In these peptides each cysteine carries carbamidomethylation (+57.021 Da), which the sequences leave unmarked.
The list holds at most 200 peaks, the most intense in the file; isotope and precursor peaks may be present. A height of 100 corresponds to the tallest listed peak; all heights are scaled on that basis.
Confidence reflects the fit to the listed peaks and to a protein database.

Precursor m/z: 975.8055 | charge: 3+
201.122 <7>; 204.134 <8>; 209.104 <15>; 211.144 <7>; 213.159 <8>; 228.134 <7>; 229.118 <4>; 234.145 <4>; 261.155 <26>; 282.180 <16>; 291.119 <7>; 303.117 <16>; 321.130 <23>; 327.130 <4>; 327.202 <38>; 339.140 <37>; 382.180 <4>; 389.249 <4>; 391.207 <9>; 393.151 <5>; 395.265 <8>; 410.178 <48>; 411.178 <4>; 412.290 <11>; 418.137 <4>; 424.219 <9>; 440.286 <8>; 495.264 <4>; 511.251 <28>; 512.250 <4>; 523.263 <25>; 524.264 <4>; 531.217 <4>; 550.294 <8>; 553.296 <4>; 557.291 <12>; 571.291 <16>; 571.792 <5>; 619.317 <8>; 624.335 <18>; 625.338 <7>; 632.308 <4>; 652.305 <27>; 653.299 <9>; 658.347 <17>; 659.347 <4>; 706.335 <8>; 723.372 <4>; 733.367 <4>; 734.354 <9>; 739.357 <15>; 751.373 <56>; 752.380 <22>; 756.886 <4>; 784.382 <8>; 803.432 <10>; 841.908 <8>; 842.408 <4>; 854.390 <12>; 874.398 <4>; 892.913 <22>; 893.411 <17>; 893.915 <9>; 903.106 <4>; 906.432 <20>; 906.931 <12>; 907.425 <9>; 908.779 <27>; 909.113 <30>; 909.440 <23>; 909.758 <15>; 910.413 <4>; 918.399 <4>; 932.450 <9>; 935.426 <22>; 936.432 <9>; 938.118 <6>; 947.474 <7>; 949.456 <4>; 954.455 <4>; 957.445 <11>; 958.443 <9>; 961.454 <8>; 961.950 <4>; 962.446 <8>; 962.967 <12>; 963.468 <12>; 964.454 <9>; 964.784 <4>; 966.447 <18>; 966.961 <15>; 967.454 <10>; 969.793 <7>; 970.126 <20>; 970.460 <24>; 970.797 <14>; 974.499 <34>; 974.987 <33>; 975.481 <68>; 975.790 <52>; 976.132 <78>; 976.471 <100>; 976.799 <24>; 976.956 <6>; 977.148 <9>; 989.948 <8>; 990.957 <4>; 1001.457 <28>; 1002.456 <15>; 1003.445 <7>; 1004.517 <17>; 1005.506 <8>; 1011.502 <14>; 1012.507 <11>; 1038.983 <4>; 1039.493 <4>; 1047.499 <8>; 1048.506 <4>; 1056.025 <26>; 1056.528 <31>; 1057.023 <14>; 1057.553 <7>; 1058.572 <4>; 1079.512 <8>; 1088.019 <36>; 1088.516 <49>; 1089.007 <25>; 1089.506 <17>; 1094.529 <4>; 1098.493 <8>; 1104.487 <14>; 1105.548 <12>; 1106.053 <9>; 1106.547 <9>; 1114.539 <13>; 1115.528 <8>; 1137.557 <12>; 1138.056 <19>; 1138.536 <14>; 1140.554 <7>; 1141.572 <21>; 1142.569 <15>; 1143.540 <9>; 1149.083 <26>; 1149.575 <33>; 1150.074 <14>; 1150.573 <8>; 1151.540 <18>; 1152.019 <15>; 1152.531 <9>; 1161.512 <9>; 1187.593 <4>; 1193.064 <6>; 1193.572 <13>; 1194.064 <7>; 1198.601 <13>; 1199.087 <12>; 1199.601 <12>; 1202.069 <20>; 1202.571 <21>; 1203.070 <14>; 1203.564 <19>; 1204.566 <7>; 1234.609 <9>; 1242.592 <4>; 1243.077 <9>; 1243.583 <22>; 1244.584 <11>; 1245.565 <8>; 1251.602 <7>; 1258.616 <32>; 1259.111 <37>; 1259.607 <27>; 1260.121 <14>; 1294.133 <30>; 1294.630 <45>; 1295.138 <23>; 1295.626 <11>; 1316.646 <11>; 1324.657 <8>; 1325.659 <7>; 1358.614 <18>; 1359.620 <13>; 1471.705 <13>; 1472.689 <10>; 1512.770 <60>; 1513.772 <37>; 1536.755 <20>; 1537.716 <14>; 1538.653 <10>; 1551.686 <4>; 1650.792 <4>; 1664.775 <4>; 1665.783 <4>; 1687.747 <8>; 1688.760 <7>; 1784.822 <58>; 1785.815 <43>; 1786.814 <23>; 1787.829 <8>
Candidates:
1. NSHAIEVPVGHPSEIDEIFDDISYNK: confident, 99%
Mods: none
Molecular formula: C129H193N33O45
Theoretical neutral mass: 2924.3828 Da
Mass error: +4.0 ppm
Matched intensity: 50%
Cleavages seen: 20 of 25
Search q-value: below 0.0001
Neutral mass: 2924.395 Da
Order not fixed by the main ion series: N1-S2, P8-V9, P12-E14, N25-K26
Interpreted peaks: 201.122 [IS internal], 209.104 [HA internal], 229.118 [EV internal], 261.155 [y2], 321.130 [b3-H2O], 339.140 [b3], 382.180 [a4], 391.207 [PVGH internal], 393.151 [b4-NH3], 410.178 [b4], 411.178 [b4 iso1], 424.219 [y3], 495.264 [a5], 511.251 [y4], 512.250 [y4 iso1], 523.263 [b5], 524.264 [b5 iso1], 571.291 [b11++], 571.792 [b11++ iso1], 624.335 [y5], 625.338 [y5 iso1], 652.305 [b6], 733.367 [b7-H2O], 734.354 [b7-NH3], 739.357 [y6], 751.373 [b7], 752.380 [b7 iso1], 841.908 [b16++], 842.408 [b16++ iso1], 854.390 [y7], 892.913 [y15++], 893.411 [y15++ iso1], 893.915 [y15++ iso2], 906.432 [b17++], 906.931 [b17++ iso1], 907.425 [b17++ iso2], 908.779 [y24+++], 909.113 [y24+++ iso1], 909.440 [y24+++ iso2], 954.455 [b18-NH3++], 961.454 [y16++], 961.950 [y16++ iso1], 962.446 [y16++ iso2], 962.967 [b18++], 963.468 [b18++ iso1], 969.793 [parent-H2O+++], 970.126 [parent-NH3+++], 970.460 [parent-NH3+++ iso1], 970.797 [parent-NH3+++ iso2], 989.948 [y17++], 1001.457 [y8], 1002.456 [y8 iso1], 1004.517 [b10], 1079.512 [y19-NH3++], 1088.019 [y19++], 1088.516 [y19++ iso1], 1114.539 [y9], 1137.557 [y20++], 1138.056 [y20++ iso1], 1141.572 [b11], 1142.569 [b11 iso1], 1151.540 [b21++], 1193.064 [y21-H2O++], 1193.572 [y21-H2O++ iso1], 1194.064 [y21-H2O++ iso2], 1202.069 [y21++], 1202.571 [y21++ iso1], 1203.070 [y21++ iso2], 1203.564 [y21++ iso3], 1242.592 [b23-H2O++], 1243.077 [b23-NH3++], 1243.583 [y10], 1244.584 [y10 iso1], 1251.602 [b23++], 1258.616 [y22++], 1259.111 [y22++ iso1], 1259.607 [y22++ iso2], 1294.133 [y23++], 1294.630 [y23++ iso1], 1295.138 [y23++ iso2], 1358.614 [y11], 1359.620 [y11 iso1], 1471.705 [y12], 1784.822 [y15], 1785.815 [y15 iso1], 1786.814 [y15 iso2], 1787.829 [y15 iso3]

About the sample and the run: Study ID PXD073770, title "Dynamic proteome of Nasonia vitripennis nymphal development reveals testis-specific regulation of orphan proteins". The biological material was derived from Nasonia vitripennis. Proteomic profiling of heads, legs and testes of Nasonia vitripennis males across four successive pupal stages (white, red-eyed white, bicolor, black nymph), with a focus on testis differentiation. Each tissue and stage was sampled as three independent pools of 64 wasps. Proteins were digested with trypsin. What were the spectra measured on? Q Exactive HF.